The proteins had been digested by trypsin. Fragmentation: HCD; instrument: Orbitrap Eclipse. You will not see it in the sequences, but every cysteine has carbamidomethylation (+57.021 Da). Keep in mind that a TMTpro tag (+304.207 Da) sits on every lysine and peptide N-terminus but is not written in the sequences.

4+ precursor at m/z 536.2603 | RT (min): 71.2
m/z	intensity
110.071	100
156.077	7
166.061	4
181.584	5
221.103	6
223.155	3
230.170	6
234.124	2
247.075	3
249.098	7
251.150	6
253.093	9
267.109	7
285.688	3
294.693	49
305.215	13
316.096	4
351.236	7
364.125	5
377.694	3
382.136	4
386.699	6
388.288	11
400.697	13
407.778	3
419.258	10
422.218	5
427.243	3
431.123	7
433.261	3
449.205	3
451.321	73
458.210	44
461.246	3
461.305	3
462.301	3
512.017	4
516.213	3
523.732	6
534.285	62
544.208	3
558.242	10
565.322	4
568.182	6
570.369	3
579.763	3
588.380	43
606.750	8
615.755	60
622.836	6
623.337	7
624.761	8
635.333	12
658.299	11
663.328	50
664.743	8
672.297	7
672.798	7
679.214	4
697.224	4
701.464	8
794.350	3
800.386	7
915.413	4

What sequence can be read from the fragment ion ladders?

The uncharged mass of the precursor at m/z 536.2603 (4+) is 2141.012 Da.

y ions in order from the C-terminus, measured from water plus a proton (19.018):
y1 451.321: +432.303 = K(+304.21)
y2 588.380: +137.059 = H
y3 701.464: +113.084 = L/I
Mass difference, last y ion to MH+: 1440.56 = an unread stretch

b series from the N-terminal end, starting value H+ (1.007):
b1 419.258: +418.251 = N with the terminal +304.21
b2 534.285: +115.027 = D
b3 663.328: +129.043 = E
b4 800.386: +137.058 = H
b5 915.413: +115.027 = D

From b 915.413, y 701.464 and the neutral mass: 526.15 = an unread stretch

What the steps support is NDEHD[gap 526.15]LHK; they leave the rest open. L = Leu or Ile.

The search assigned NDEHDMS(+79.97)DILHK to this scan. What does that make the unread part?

526.15 = MS(+79.97)DI (calculated 526.150)
Whole peptide: calculated 2141.011 Da, measured 2141.012.

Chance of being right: 0.99
Fragment assignments: 110.071 is imm H, 223.155 is internal LH-28, 247.075 is internal DM, 249.098 is internal EH-18, 251.150 is internal LH, 253.093 is internal HD, 267.109 is internal EH, 294.693 is y2^2, 305.215 is intact tag, 351.236 is y3^2, 364.125 is internal DEH-18, 382.136 is internal DEH, 400.697 is b4^2, 407.778 is y4^2, 419.258 is b1, 449.205 is b5-18^2, 451.321 is y1, 458.210 is b5^2, 523.732 is b6^2, 534.285 is b2, 558.242 is b7-98^2, 565.322 is y7-98^2, 570.369 is y2-18, 588.380 is y2, 615.755 is b8-98^2, 622.836 is y8-98^2, 623.337 is y8-98^2 M+1, 635.333 is a3, 663.328 is b3, 664.743 is b8^2, 672.297 is b9-98^2, 672.798 is b9-98^2 M+1, 701.464 is y3, 800.386 is b4, 915.413 is b5